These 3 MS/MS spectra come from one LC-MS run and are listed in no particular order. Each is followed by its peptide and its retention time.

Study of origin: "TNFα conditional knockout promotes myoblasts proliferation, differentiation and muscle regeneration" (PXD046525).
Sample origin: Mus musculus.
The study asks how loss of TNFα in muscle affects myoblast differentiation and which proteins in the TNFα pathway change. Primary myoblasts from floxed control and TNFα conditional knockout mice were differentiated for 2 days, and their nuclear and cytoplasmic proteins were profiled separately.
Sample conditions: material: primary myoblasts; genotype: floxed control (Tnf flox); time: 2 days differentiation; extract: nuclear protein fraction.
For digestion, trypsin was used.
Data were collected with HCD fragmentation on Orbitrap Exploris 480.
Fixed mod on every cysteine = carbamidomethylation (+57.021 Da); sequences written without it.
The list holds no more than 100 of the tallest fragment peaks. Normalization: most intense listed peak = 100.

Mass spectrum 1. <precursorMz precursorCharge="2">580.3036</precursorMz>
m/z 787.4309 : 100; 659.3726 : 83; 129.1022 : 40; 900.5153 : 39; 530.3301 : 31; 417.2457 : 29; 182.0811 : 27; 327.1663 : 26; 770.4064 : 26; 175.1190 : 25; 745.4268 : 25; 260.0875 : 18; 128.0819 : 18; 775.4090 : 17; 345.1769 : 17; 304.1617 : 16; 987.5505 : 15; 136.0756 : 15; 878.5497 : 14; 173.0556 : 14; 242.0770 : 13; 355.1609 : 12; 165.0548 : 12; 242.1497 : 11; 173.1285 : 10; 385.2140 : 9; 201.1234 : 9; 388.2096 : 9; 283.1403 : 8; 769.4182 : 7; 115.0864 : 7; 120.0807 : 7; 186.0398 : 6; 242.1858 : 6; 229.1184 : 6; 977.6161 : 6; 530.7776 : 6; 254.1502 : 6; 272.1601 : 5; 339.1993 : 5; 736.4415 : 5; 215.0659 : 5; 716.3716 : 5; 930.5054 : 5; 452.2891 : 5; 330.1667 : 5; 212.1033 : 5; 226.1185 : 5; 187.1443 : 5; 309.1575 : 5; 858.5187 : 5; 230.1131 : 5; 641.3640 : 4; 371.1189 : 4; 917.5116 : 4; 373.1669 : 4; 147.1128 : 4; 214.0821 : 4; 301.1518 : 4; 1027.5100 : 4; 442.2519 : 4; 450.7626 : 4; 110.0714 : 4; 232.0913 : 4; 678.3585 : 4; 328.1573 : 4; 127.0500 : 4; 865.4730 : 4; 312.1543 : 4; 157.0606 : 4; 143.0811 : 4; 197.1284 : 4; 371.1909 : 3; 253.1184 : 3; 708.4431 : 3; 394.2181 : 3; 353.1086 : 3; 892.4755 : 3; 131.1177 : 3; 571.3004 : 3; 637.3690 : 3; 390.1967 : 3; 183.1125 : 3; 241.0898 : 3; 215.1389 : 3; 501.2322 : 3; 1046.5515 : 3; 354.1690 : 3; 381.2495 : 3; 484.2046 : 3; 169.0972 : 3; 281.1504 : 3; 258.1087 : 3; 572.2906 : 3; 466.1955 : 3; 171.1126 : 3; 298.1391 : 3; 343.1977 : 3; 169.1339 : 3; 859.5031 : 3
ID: GN[Deamidated]SLQEILER
ID confidence: very high, 98%
Peak identities:
173.06: b2
173.13: int. SL-CO
175.12: y1
183.11: int. SL-H2O
201.12: int. SL
230.11: int. QE-CO
232.09: a3
242.08: b3-H2O
242.15: int. LQ
258.11: int. QE
260.09: b3
304.16: y2
355.16: b4-H2O
371.19: int. LQE
385.21: y6-H2O++
394.22: y6++
417.25: y3
442.25: y7-NH3++
450.76: y7++
484.20: b5-NH3
501.23: b5
530.33: y4
571.30: precursor-H2O++
641.36: y5-H2O
659.37: y5
769.42: y6-H2O
770.41: y6-NH3
787.43: y6
900.52: y7
987.55: y8
Elution time: 57.1 minutes

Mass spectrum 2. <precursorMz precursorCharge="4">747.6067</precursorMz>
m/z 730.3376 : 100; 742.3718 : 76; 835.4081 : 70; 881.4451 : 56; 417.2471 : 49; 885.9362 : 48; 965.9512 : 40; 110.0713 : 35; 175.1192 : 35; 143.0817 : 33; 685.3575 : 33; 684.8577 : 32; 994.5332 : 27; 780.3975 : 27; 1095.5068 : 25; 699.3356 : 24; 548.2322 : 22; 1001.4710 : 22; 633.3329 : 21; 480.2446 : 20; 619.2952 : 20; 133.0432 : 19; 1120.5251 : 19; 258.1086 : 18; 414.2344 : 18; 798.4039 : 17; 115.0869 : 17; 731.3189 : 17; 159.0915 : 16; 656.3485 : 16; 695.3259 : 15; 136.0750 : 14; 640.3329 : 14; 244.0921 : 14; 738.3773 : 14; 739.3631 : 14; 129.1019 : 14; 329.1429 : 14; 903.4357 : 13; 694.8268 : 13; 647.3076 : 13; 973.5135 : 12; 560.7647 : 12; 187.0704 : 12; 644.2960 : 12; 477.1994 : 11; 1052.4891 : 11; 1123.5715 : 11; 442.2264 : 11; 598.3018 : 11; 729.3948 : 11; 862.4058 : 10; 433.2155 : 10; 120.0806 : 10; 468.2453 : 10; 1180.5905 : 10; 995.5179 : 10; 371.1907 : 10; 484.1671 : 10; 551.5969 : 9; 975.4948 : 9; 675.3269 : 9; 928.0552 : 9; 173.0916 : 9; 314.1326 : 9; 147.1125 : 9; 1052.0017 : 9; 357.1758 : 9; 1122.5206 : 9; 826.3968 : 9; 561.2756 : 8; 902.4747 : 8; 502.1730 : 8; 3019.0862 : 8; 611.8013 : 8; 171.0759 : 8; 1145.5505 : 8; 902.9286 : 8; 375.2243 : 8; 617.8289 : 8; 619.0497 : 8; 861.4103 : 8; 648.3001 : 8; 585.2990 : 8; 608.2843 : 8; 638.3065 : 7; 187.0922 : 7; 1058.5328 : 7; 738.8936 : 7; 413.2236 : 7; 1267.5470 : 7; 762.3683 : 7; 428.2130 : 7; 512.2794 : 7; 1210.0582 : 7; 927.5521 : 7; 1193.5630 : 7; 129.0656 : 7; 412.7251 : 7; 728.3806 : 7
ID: AAEGIQEVSTACTWN[Deamidated]GRPCSLSVHIDK
ID confidence: very high, 98%
Peak identities:
110.07: Imm-H
115.09: a2
129.10: y1-H2O
133.04: Imm-C(cam)
143.08: b2
147.11: y1
159.09: Imm-W
258.11: int. AEG
329.14: b4
357.18: int. QEV
371.19: int. IQE
375.22: y3
414.23: a5
428.21: int. EGIQ
442.23: b5
512.28: y4
644.30: y16+++
656.35: y11++
684.86: y12++
685.36: y12++ M+1
699.34: b7
742.37: y13++
780.40: b8-H2O
798.40: b8
826.40: y14-H2O++
835.41: y14++
885.94: y15++
965.95: y16++
1001.47: y17++
1052.00: y18++
1058.53: y9
1095.51: y19++
Elution time: 53.0 minutes

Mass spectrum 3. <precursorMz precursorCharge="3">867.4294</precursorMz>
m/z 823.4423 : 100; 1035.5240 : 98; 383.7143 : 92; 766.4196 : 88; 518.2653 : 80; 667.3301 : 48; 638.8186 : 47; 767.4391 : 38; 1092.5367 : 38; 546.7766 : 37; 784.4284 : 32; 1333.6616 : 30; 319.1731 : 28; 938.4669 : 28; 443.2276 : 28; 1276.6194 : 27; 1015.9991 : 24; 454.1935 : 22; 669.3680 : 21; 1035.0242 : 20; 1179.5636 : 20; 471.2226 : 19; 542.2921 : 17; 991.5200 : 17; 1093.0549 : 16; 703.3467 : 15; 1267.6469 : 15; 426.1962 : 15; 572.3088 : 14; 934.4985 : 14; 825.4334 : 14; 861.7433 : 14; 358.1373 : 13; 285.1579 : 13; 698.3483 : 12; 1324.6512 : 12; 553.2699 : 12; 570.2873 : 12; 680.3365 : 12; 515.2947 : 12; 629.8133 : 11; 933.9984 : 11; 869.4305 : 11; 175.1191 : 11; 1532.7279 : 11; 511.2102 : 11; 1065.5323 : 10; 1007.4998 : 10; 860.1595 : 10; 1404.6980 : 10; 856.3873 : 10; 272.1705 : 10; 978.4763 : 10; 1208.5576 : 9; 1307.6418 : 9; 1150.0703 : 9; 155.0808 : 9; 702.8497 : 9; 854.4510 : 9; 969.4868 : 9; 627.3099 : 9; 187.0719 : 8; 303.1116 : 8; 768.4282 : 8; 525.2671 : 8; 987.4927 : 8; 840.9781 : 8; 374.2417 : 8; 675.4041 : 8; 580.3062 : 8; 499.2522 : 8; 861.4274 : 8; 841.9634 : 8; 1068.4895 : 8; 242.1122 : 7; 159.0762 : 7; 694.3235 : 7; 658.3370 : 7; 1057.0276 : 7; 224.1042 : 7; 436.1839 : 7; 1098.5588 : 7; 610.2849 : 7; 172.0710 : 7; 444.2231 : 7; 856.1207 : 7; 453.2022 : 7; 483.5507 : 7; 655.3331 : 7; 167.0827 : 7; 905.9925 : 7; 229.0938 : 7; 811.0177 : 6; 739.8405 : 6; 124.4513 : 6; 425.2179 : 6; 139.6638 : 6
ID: GENGIVGPTGSVGAAGPSGPN[Deamidated]GPPGPVGSR
ID confidence: very high, 99%
Peak identities:
155.08: int. GP
159.08: a2
172.07: int. NG
175.12: y1
187.07: b2
224.10: int. GPS-H2O
242.11: int. GPS
285.16: int. NGI
319.17: y3
358.14: b4
383.71: y8++
443.23: a5
454.19: b5-NH3
471.22: b5
499.25: int. PTGSVG
515.29: y5
518.27: y11++
542.29: a6
546.78: y12++
553.27: b6-NH3
570.29: b6
572.31: y6
610.28: b7-NH3
627.31: b7
629.81: y14-H2O++
638.82: y14++
667.33: y15++
669.37: y7
702.85: y16++
766.42: y8
823.44: y9
861.43: precursor-H2O+++
861.74: precursor-NH3+++
938.47: y10
978.48: y23-H2O++
987.49: y23++
1016.00: y24++
1035.52: y11
1057.03: y25-NH3++
1065.53: y25++
1092.54: y12
1179.56: y13
1276.62: y14
1324.65: b16
1333.66: y15
1404.70: y16
Elution time: 47.4 minutes